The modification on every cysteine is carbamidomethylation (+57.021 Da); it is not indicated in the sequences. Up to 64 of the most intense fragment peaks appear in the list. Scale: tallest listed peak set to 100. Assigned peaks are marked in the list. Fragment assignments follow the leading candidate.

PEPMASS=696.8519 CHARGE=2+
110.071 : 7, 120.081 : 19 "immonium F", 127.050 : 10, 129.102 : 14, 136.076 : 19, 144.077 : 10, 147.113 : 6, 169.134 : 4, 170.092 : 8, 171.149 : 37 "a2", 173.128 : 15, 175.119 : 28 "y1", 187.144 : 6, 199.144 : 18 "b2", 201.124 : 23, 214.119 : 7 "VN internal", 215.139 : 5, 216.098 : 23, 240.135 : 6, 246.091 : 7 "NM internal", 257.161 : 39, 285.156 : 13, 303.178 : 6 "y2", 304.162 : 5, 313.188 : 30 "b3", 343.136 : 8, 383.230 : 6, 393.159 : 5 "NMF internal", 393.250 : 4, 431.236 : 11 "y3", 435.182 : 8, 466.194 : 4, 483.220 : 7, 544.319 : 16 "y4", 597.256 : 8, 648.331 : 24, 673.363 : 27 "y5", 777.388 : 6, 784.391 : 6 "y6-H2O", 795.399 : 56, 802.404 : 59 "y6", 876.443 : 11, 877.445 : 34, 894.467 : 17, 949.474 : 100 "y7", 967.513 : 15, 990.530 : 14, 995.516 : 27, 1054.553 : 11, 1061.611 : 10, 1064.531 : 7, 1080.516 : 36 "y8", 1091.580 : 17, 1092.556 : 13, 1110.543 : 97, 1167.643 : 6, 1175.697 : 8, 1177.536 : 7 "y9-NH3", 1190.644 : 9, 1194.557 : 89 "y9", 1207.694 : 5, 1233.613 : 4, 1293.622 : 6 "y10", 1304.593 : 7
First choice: VVNMFEELQQR
Posterior probability: 0.99
Mass error: +1.8 ppm; Bond coverage: 10 of 10

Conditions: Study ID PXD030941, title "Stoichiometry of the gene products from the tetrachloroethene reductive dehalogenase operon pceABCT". The proteins had been digested by trypsin. The data come from Orbitrap Exploris 480.